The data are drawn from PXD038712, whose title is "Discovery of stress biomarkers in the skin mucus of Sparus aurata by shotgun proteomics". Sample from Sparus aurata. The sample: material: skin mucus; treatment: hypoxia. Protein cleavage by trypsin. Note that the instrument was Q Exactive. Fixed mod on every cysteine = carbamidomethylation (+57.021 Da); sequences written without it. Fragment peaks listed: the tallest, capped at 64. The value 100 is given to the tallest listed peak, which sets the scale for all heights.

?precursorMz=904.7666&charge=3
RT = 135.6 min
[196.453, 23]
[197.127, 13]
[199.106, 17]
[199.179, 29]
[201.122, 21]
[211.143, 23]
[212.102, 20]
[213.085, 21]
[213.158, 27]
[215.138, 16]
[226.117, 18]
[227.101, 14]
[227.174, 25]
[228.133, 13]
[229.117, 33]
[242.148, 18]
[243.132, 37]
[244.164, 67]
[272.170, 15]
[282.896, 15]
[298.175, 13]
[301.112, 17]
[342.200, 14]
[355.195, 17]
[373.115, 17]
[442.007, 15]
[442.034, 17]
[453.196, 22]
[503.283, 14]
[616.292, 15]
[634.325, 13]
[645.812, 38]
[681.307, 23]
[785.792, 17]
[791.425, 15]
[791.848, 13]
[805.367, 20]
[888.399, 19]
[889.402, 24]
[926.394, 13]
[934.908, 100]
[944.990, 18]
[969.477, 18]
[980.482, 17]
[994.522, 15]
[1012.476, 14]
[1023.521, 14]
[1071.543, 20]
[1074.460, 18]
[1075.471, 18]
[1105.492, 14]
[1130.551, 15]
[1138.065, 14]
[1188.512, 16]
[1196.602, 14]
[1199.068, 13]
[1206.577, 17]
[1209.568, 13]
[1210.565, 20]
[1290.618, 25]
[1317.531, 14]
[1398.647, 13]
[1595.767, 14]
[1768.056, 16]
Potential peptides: {"LLEFMPLPPEEVENGENSANEEPK": 0.90}
Modified residues: none
Calculated mass: 2711.2636 Da
Intensity explained: 35%
Cleavages seen: 10 of 23
Taxon: Sparus aurata
Assignments:
199.18 a2
227.17 b2
244.16 y2
301.11 internal ENG
355.20 y3-H2O
453.20 internal PPEE
503.28 b4
616.29 y5
634.33 b5
681.31 internal PPEEVE
888.40 y8
926.39 y17-NH3^2
934.91 y17^2
1074.46 y10
1075.47 y10 M+1
1105.49 y20^2
1188.51 y11
1317.53 y12